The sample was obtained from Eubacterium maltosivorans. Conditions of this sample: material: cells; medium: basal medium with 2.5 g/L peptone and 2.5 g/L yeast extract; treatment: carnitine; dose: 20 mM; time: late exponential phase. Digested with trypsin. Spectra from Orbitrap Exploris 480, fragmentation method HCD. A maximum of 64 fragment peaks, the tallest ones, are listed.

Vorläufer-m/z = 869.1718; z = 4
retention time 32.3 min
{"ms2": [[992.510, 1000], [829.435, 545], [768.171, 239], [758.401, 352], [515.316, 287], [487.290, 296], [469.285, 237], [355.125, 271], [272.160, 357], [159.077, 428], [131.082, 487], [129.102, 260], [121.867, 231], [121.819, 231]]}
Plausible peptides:
1. SALANAENNHNMDPEKLYIDQIYADQGPTLK: 60%
2. something else: 40%
Peaks accounted for:
* 129.10 = y1-H2O
* 131.08 = a2
* 159.08 = b2
* 272.16 = b3
* 515.32 = y5
* 758.40 = y7
* 829.44 = y8
* 992.51 = y9